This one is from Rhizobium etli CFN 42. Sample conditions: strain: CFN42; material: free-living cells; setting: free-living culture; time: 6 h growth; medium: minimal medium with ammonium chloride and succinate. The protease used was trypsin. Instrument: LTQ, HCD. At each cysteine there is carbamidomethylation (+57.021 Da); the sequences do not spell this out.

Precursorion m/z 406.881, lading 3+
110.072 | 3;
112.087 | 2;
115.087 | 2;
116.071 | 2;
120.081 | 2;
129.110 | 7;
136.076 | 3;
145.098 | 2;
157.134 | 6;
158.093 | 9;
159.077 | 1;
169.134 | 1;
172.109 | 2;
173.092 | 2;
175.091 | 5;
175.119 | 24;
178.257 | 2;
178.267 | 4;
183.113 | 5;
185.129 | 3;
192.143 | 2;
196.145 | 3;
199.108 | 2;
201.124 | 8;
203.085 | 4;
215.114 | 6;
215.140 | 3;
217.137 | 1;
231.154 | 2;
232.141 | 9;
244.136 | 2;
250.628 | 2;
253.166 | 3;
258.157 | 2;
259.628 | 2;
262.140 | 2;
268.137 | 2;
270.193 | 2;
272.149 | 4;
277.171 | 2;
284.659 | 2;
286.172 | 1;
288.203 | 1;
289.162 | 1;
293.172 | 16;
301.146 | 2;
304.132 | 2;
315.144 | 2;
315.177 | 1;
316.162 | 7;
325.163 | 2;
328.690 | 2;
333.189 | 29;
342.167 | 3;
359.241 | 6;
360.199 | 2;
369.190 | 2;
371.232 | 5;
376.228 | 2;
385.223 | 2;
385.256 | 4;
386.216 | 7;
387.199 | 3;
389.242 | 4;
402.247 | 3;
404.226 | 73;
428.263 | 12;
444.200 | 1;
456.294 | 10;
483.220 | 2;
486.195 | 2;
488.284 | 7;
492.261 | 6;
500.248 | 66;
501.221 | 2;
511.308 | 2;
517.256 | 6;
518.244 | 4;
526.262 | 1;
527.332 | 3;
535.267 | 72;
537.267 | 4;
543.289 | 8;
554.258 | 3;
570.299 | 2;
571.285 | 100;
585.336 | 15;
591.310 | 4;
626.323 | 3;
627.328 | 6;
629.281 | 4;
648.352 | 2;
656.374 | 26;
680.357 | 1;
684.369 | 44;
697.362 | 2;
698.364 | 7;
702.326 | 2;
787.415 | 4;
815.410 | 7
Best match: IRDDAIMATGR
P(correct): 99%
PTMs: none
Chemical formula: C49H87N17O17S
Theoretical neutral mass: 1217.6187 Da
Explained intensity: 71%
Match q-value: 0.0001
Protein match: Malate dehydrogenase (Oxaloacetate-decarboxylating) protein (tme, Q2KD75)
Protein positions: 310-320
Protein's organism: Rhizobium etli
Precursor neutral mass: 1217.621 Da
Peak labels: 112.087 (Imm-R-NH3); 145.098 (internal AT-CO); 157.134 (internal AI-CO); 158.093 (y1-NH3); 159.077 (internal TG); 173.092 (internal AT); 175.091 (internal MA-CO); 175.119 (y1); 185.129 (internal AI); 203.085 (internal MA); 215.114 (y2-NH3); 232.141 (y2); 250.628 (b4 2+); 253.166 (b2-NH3); 268.137 (y5 2+); 270.193 (b2); 304.132 (internal MAT); 315.177 (y3-H2O); 316.162 (y3-NH3); 333.189 (y3); 360.199 (y7 2+); 385.223 (b3); 386.216 (y4-H2O); 387.199 (y4-NH3); 404.226 (y4); 483.220 (b4-NH3); 500.248 (b4); 517.256 (y5-H2O); 518.244 (y5-NH3); 535.267 (y5); 543.289 (a5); 554.258 (b5-NH3); 571.285 (b5); 648.352 (y6); 656.374 (a6); 684.369 (b6); 787.415 (a7); 815.410 (b7)